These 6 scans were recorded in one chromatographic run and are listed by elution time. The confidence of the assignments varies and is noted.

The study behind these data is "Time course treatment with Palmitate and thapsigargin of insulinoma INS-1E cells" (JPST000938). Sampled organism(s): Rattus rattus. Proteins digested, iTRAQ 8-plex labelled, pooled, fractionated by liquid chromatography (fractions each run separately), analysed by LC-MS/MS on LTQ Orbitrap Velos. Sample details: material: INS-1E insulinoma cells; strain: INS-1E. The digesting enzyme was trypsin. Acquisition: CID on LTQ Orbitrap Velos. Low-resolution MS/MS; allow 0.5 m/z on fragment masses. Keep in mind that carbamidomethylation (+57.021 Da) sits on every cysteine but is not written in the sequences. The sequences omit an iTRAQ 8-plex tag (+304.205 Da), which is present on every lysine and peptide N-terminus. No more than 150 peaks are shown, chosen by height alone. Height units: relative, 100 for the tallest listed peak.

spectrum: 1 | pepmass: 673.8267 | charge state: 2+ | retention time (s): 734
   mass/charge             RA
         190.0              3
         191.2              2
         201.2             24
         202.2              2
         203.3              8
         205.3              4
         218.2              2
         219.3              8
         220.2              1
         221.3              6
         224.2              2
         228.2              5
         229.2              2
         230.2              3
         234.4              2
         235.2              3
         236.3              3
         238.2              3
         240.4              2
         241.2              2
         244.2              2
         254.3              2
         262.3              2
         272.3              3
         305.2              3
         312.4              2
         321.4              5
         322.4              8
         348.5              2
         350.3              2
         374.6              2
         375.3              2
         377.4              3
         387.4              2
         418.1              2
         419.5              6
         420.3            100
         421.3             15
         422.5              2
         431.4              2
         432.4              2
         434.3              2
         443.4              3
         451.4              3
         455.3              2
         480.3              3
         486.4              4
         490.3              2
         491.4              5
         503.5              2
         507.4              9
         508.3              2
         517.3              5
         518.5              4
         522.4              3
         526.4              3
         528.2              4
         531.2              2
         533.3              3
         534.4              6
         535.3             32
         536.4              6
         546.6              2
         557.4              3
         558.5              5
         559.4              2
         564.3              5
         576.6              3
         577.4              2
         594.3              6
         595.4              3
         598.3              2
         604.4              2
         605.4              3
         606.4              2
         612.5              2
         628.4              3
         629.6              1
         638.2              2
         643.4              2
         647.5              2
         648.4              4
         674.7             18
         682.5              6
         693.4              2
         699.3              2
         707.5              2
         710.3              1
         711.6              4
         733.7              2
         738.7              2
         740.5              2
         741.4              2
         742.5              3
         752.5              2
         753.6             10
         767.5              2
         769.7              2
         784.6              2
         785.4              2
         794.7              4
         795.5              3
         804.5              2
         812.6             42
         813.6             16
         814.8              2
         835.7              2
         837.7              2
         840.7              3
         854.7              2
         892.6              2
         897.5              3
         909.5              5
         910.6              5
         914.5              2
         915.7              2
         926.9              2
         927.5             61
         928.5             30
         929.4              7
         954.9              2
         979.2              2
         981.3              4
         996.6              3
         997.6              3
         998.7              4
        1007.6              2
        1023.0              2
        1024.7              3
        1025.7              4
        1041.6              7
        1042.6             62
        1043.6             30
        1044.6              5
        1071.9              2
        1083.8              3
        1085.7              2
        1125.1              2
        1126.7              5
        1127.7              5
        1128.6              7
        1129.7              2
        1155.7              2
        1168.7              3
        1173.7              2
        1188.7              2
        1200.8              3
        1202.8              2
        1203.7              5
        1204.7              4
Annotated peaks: 594.3 is y6; 812.6 is y8; 927.5 is y9; 420.3 is b1; 535.3 is b2; 682.5 is b3; 753.6 is b4; 897.5 is b6; 1085.7 is b8; 647.5 is y7-H2O; 648.4 is y7-NH3; 517.3 is b2-H2O; 507.4 is y5 or a2; 421.3 is b1 isotope; 536.4 is b2 isotope; 595.4 is y6 isotope; 813.6 is y8 isotope; 928.5 is y9 isotope
Best match: N(deam)DFASGTSSR
Assignment confidence: very high
PTMs: deamidation on N1; Monoisotopic mass: 1345.6417 Da

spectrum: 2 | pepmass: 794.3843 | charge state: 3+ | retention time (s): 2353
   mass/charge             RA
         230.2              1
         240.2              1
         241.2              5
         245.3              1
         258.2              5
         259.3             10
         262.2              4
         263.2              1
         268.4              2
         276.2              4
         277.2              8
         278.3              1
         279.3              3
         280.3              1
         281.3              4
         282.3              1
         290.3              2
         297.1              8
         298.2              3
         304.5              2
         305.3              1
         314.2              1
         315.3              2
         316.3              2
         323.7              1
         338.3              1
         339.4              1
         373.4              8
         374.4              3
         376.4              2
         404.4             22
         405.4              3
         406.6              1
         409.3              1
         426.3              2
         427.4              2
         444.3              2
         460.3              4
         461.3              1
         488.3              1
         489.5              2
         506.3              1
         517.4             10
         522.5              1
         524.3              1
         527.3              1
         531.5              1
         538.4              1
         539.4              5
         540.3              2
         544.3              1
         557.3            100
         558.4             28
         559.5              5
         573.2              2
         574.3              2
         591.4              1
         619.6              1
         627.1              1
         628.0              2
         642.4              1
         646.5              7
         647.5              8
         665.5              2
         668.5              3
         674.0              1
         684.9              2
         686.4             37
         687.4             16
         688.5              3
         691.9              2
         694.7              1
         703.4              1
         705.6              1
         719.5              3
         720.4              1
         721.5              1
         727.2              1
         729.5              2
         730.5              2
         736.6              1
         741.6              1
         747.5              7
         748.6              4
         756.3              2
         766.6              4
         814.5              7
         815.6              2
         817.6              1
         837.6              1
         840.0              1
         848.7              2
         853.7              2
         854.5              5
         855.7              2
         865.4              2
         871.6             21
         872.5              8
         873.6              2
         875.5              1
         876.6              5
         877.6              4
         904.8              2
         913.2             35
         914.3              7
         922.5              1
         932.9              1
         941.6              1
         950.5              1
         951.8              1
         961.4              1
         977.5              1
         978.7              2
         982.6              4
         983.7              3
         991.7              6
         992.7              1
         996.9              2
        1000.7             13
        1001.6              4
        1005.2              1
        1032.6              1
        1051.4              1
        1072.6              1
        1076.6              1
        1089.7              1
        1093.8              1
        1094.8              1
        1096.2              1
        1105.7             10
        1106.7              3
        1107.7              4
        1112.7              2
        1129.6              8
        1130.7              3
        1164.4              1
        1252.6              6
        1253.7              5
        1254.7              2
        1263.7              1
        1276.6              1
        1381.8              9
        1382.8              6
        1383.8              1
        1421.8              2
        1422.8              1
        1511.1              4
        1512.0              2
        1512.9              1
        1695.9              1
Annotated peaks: 276.2 is y2; 373.4 is y3; 460.3 is y4; 557.3 is y5; 279.3 is y5 2+; 686.4 is y6; 814.5 is y7; 871.6 is y8; 1000.7 is y9; 1129.6 is y10; 404.4 is b1; 517.4 is b2; 646.5 is b3; 747.5 is b4; 876.6 is b5; 991.7 is b6; 1105.7 is b7; 1252.6 is b8; 1381.8 is b9; 913.2 is b13 2+; 258.2 is y2-H2O; 539.4 is y5-H2O; 668.5 is y6-H2O; 854.5 is y8-NH3; 982.6 is y9-H2O; 376.4 is a1; 259.3 is y2-NH3 or b2 2+; 405.4 is b1 isotope; 461.3 is y4 isotope; 540.3 is y5-H2O isotope; 558.4 is y5 isotope; 687.4 is y6 isotope; 748.6 is b4 isotope; 815.6 is y7 isotope; 872.5 is y8 isotope; 992.7 is b6 isotope; 1001.6 is y9 isotope; 1106.7 is b7 isotope; 1130.7 is y10 isotope; 1253.7 is b8 isotope; 1382.8 is b9 isotope
Best match: VLETEN(deam)NFEEGQEPSPTR
Assignment confidence: moderate
Could also be: VLETENN(deam)FEEGQEPSPTR - very low
Localization is not certain.

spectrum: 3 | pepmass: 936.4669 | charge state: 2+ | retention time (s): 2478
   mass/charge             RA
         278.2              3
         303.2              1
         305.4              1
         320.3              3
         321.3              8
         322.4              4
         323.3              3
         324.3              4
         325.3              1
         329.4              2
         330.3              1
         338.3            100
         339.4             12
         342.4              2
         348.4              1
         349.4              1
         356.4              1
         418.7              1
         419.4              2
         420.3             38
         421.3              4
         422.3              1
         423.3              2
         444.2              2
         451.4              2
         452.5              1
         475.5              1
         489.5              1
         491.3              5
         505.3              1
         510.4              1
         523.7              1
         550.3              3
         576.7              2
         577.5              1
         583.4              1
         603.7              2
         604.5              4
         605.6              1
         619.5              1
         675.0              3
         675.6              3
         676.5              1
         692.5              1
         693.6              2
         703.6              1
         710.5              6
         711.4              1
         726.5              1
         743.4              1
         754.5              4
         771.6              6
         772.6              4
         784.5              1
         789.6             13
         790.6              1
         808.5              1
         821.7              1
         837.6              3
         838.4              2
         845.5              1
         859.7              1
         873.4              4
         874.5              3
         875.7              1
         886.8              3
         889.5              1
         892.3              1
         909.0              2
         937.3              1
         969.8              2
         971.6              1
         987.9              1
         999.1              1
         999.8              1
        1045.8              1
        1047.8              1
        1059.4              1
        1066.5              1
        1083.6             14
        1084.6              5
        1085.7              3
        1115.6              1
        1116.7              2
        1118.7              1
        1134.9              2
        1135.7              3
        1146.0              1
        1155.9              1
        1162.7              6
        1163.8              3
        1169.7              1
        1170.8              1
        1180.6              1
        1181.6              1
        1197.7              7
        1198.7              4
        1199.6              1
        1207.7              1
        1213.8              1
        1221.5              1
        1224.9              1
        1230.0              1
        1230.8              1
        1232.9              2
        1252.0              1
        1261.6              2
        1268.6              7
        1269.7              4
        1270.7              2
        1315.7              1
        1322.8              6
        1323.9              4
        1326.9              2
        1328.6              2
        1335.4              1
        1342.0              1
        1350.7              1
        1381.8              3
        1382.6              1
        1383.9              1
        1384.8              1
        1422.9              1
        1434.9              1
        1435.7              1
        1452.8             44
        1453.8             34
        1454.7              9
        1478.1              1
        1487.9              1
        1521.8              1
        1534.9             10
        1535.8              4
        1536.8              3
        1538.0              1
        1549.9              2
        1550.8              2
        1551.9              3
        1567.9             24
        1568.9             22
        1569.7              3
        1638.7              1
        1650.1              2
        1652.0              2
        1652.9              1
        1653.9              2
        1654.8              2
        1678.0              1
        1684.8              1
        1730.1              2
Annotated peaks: 338.3 is y2; 550.3 is y4; 710.5 is y5; 873.4 is y6; 1083.6 is y8; 1197.7 is y9; 1268.6 is y10; 1381.8 is y11; 1452.8 is y12; 420.3 is b1; 491.3 is b2; 604.5 is b3; 675.6 is b4; 789.6 is b5; 1162.7 is b8; 1322.8 is b9; 1534.9 is b11; 320.3 is y2-H2O; 321.3 is y2-NH3; 771.6 is b5-H2O; 421.3 is b1 isotope; 605.6 is b3 isotope; 676.5 is b4 isotope; 711.4 is y5 isotope; 790.6 is b5 isotope; 1084.6 is y8 isotope; 1163.8 is b8 isotope; 1198.7 is y9 isotope; 1269.7 is y10 isotope; 1323.9 is b9 isotope; 1382.6 is y11 isotope; 1453.8 is y12 isotope; 1535.8 is b11 isotope
Best match: N(deam)ALANPLYCPDYR
Assignment confidence: very high
PTMs: deamidation on N1; Monoisotopic mass: 1870.9190 Da

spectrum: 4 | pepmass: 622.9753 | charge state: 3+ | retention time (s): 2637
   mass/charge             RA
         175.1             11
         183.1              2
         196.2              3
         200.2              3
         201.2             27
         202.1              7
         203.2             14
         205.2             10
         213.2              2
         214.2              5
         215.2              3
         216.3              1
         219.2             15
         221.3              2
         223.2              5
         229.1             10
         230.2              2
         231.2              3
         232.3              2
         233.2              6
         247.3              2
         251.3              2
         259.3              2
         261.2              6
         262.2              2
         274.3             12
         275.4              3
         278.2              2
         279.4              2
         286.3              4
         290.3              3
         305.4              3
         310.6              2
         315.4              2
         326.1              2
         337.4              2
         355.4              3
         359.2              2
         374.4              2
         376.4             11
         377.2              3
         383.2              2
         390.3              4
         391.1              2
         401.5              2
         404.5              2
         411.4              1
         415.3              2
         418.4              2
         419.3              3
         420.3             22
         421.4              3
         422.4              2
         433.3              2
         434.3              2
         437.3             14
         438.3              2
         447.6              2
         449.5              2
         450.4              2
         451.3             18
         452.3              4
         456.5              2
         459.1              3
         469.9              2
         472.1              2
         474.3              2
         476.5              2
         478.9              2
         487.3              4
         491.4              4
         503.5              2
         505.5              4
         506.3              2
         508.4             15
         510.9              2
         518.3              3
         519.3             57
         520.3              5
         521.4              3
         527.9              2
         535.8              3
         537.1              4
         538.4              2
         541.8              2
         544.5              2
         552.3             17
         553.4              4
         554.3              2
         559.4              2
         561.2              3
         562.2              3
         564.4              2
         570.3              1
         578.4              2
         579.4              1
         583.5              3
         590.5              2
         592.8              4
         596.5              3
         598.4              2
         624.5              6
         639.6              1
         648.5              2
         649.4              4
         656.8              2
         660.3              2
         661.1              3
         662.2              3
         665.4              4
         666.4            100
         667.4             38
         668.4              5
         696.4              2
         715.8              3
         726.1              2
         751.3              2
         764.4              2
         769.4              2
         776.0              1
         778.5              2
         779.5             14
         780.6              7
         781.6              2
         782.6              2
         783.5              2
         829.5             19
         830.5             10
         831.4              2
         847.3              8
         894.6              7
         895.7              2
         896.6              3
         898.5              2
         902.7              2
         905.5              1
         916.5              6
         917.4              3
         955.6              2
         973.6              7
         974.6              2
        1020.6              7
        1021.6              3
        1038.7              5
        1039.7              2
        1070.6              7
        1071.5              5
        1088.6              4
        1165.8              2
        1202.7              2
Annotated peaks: 175.1 is y1; 274.3 is y2; 437.3 is y3; 219.2 is y3 2+; 552.3 is y4; 829.5 is y6; 415.3 is y6 2+; 916.5 is y7; 973.6 is y8; 487.3 is y8 2+; 1088.6 is y9; 420.3 is b1; 519.3 is b2; 779.5 is b4; 894.6 is b5; 1038.7 is b7; 847.3 is b12 2+; 419.3 is y3-H2O; 491.4 is a2; 666.4 is y5 or b3; 421.4 is b1 isotope; 438.3 is y3 isotope; 520.3 is b2 isotope; 553.4 is y4 isotope; 780.6 is b4 isotope; 830.5 is y6 isotope; 895.7 is b5 isotope; 917.4 is y7 isotope; 974.6 is y8 isotope; 1039.7 is b7 isotope
Best match: DVFLN(deam)GSYNDYVR
Assignment confidence: very high
PTMs: deamidation on N5; Monoisotopic mass: 1865.9102 Da

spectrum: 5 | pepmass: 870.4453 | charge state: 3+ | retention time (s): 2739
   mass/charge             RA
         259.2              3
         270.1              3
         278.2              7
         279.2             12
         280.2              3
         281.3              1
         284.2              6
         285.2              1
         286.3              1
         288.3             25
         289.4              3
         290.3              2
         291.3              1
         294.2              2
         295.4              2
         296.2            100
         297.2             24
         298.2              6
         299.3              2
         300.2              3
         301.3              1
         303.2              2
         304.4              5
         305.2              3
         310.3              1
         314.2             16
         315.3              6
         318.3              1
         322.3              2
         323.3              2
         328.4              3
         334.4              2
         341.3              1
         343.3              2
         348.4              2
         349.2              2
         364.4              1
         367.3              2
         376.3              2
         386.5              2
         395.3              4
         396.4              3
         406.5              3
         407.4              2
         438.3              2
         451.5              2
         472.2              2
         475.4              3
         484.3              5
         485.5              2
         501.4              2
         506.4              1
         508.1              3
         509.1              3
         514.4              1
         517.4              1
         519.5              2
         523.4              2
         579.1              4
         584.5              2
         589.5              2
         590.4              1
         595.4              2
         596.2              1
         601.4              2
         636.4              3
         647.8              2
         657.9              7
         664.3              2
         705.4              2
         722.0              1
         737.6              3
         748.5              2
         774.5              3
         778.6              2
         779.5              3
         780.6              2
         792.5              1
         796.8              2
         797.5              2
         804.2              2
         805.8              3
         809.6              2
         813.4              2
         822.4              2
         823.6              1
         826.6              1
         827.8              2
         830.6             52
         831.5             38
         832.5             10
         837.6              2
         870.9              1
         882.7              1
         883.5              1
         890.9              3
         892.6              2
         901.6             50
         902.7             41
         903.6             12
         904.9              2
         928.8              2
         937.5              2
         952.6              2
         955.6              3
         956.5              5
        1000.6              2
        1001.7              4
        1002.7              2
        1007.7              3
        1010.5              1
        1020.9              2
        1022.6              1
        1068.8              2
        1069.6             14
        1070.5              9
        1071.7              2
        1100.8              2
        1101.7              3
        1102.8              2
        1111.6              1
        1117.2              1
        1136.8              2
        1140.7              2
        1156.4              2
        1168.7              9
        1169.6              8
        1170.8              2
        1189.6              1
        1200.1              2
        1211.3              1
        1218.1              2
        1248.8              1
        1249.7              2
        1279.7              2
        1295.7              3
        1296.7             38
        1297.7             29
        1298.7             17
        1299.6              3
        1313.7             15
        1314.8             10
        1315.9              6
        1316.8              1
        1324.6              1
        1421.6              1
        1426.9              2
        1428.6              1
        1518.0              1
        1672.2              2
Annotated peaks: 288.3 is y2; 367.3 is y5 2+; 830.6 is y6; 901.6 is y7; 1000.6 is y8; 1101.7 is y9; 1313.7 is y11; 376.3 is b1; 475.4 is b2; 705.4 is b4; 955.6 is b6; 1069.6 is b7; 1168.7 is b8; 1296.7 is b9; 1218.1 is b19 2+; 1295.7 is y11-H2O; 774.5 is b5-H2O; 1140.7 is a8; 1070.5 is b7 isotope; 1102.8 is y9 isotope; 1297.7 is b9 isotope; 1314.8 is y11 isotope
Best match: AVDDSYNVQPDTVAPIW(diox)NLR
Assignment confidence: high
PTMs: dioxidation on W17; Monoisotopic mass: 2608.3076 Da

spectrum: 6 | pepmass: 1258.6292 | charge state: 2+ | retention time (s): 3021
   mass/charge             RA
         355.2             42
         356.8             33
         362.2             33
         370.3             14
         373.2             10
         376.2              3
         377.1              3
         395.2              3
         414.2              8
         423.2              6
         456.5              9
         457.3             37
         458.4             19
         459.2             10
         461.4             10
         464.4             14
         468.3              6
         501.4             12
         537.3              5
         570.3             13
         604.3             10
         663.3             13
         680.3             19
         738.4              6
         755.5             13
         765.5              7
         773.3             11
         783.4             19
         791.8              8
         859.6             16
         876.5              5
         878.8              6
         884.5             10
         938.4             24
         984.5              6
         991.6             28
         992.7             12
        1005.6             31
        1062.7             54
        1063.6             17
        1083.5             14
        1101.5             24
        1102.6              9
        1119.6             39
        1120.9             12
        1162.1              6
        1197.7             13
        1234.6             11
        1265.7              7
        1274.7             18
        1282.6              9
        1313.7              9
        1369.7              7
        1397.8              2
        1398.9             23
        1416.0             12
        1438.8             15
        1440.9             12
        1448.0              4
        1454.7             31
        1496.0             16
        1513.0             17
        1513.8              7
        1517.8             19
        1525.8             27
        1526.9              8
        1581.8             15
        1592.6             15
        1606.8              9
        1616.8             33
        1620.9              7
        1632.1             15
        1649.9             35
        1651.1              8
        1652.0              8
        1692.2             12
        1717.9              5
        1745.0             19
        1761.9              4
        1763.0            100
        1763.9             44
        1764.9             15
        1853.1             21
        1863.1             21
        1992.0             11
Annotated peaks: 1119.6 is y9; 1282.6 is y10; 1454.7 is y12; 1525.8 is y13; 876.5 is y15 2+; 362.2 is b1; 765.5 is b4; 878.8 is b5; 991.6 is b6; 1062.7 is b7; 1234.6 is b9; 1513.0 is b11; 1649.9 is b12; 1763.0 is b13; 1265.7 is y10-NH3; 1620.9 is y14-H2O; 1745.0 is b13-H2O; 1369.7 is a10; 1101.5 is y9-H2O or b8-H2O; 992.7 is b6 isotope; 1063.6 is b7 isotope; 1513.8 is b11 isotope; 1526.9 is y13 isotope; 1651.1 is b12 isotope; 1763.9 is b13 isotope
Best match: GFQQILAGDYDHLPEQAFY
Assignment confidence: high
PTMs: only the fixed ones; Monoisotopic mass: 2515.2326 Da; Cleavage: one end was not made by the enzyme